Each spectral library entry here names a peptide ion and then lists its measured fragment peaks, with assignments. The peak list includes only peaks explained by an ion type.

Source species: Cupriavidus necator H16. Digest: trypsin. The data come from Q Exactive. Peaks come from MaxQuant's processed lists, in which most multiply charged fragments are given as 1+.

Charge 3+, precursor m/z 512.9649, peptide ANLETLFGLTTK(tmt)
picco 102.056: 4.2 imm. E
picco 120.082: 72.5 imm. F
picco 143.119: 13.3 internal GL-CO
picco 158.093: 7.7 a2+
picco 169.062: 25.5 b2-NH3+
picco 171.114: 4.8 internal GL
picco 175.109: 8.1 internal TT-CO
picco 185.093: 5.6 internal TT-H2O
picco 186.088: 66.3 b2+
picco 187.145: 23.7 internal TL-CO
picco 197.129: 5.1 internal TL-H2O
picco 200.140: 8.9 internal NL-CO
picco 203.103: 6.1 internal TT
picco 205.098: 7.2 internal FG
picco 213.088: 11.6 internal ET-H2O
picco 215.140: 21.7 internal TL
picco 228.135: 7.1 internal NL
picco 230.171: 32.9 cleaved tag
picco 231.099: 4.4 internal ET
picco 233.166: 7.3 internal LF-CO
picco 239.166: 5.7 y2++
picco 243.135: 12.3 internal LE
picco 254.151: 28.7 internal GLT-H2O
picco 261.161: 5.6 internal LF
picco 272.161: 8.5 internal GLT
picco 299.173: 11.7 b3+
picco 318.182: 5.5 internal LFG
picco 326.172: 17.7 internal LET-H2O
picco 344.182: 10.3 internal LET
picco 376.277: 89.1 y1+
picco 419.231: 4.0 internal TLFG
picco 459.313: 4.3 y2-H2O+
picco 477.325: 100.0 y2+
picco 529.262: 5.2 b5+
picco 560.362: 9.7 y3-H2O+
picco 578.373: 84.0 y3+
picco 673.447: 8.3 y4-H2O+
picco 691.455: 4.7 y4+
picco 730.468: 21.3 y5-H2O+
picco 748.478: 18.4 y5+
picco 877.539: 13.5 y6-H2O+
picco 895.547: 7.3 y6+
Match probability: 99%

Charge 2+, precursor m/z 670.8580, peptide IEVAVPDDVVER
picco 102.056: 4.6 imm. E
picco 112.088: 6.0 imm. R-NH3
picco 143.119: 9.5 internal VA-CO
picco 158.093: 4.6 y1-NH3+
picco 171.113: 17.6 internal VA
picco 175.120: 35.4 y1+
picco 201.124: 6.7 internal EV-CO
picco 213.088: 5.7 internal PD
picco 215.140: 37.8 a2+
picco 229.119: 9.6 internal EV
picco 243.135: 83.5 b2+
picco 270.181: 6.8 internal VAV
picco 282.146: 5.8 internal EVA-H2O
picco 287.136: 4.8 y2-NH3+
picco 300.156: 17.4 internal EVA
picco 328.116: 19.4 internal PDD
picco 342.204: 31.6 b3+
picco 385.244: 4.1 a4+
picco 403.232: 3.8 y3+
picco 413.240: 14.0 b4+
picco 427.184: 16.4 internal VPDD
picco 502.299: 27.1 y4+
picco 526.252: 5.0 internal PDDVV
picco 617.327: 29.1 y5+
picco 732.353: 6.0 y6+
picco 812.379: 5.0 y7-NH3+
picco 829.406: 100.0 y7+
picco 928.475: 16.6 y8+
picco 999.512: 23.7 y9+
picco 1098.578: 16.7 y10+
Match probability: 99%

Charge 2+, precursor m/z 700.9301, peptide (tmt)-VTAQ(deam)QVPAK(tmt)
picco 101.072: 1.6 imm. Q
picco 230.172: 45.2 cleaved tag
picco 258.110: 1.6 internal Q(deam)Q
picco 301.246: 13.0 a1+
picco 329.241: 16.3 b1+
picco 376.278: 18.4 y1+
picco 430.194: 2.2 internal TAQ(deam)Q
picco 430.289: 9.5 b2+
picco 447.315: 3.0 y2+
picco 473.333: 2.2 a3+
picco 501.326: 7.9 b3+
picco 544.368: 53.9 y3+
picco 602.374: 3.2 a4+
picco 630.368: 12.8 b4+
picco 643.435: 6.6 y4+
picco 730.432: 5.3 a5+
picco 754.469: 1.5 y5-NH3+
picco 758.428: 31.7 b5+
picco 771.493: 3.5 y5+
picco 829.502: 3.9 a6+
picco 857.496: 20.8 b6+
picco 900.539: 3.0 y6+
picco 971.574: 3.0 y7+
picco 1072.620: 7.1 y8+
picco 1400.854: 100.0 precursor+
Match probability: 99%